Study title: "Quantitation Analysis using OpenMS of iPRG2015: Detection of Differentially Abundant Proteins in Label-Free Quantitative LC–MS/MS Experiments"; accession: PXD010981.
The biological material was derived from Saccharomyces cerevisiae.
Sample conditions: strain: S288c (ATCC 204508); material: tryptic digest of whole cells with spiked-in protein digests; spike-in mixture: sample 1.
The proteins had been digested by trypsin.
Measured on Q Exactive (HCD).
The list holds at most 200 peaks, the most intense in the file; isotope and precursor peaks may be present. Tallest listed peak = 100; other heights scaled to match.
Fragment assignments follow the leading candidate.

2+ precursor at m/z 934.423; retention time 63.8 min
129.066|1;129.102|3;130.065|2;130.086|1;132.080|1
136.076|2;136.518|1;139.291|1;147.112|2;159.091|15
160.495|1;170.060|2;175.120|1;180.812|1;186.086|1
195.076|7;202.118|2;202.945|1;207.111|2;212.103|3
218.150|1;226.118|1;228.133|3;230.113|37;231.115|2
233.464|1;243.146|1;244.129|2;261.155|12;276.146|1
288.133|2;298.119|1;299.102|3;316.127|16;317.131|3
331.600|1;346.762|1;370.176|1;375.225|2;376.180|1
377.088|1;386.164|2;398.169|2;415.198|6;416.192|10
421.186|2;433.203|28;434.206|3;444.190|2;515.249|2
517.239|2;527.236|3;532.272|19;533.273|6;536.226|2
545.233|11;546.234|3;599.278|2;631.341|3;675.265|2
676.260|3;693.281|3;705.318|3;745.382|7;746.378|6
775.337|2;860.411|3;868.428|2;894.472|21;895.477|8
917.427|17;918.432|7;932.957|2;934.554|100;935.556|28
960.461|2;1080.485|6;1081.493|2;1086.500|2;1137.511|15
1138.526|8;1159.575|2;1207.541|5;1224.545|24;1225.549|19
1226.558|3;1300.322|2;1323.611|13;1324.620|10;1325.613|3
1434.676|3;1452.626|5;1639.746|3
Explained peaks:
| m/z | ion |
|---|---|
| 147.112 | y1 +K |
| 261.155 | y2 +N |
| 376.180 | y3 +D |
| 433.203 | y4 +G |
| 532.272 | y5 +V |
| 631.341 | y6 +V |
| 745.382 | y7 +N |
| 860.411 | y8 +D |
| 917.427 | y9 +G |
| 1080.485 | y10 +Y |
| 1137.511 | y11 +G |
| 1224.545 | y12 +S |
| 1323.611 | y13 +V |
| 230.113 | b2 +TQ |
| 416.192 | b3 +W |
| 545.233 | b4 +E |
| 129.102 | y1-H2O |
| 130.086 | y1-NH3 |
| 243.146 | y2-H2O |
| 244.129 | y2-NH3 |
| 515.249 | y5-NH3 |
| 212.103 | b2-H2O |
| 202.118 | a2 |
| 517.239 | a4 |
| 288.133 | int(WE-CO) |
| 298.119 | int(WE-H2O) |
| 316.127 | int(WE) |
| 386.164 | int(GDNV) |
| 415.198 | int(WEV) |
| 444.190 | int(QWE) |
| 136.076 | immonium Y |
| 159.091 | immonium W |
| 231.115 | b2 iso1 |
| 317.131 | int(WE) iso1 |
| 434.206 | y4 iso1 |
| 533.273 | y5 iso1 |
| 546.234 | b4 iso1 |
| 918.432 | y9 iso1 |
| 1081.493 | y10 iso1 |
| 1225.549 | y12 iso1 |
| 1226.558 | y12 iso2 |
| 1324.620 | y13 iso1 |
| 1325.613 | y13 iso2 |
First choice: TQWEVSGYGDNVVGDNK (confident, 99%)
Formula: C80H118N22O30
Monoisotopic mass: 1866.8384 Da
Share of listed intensity explained: 56%
Bonds covered: 15 of 16
From protein: Dolichyl-phosphate-mannose--protein mannosyltransferase 2 (PMT2, P31382)
Taxon: Saccharomyces cerevisiae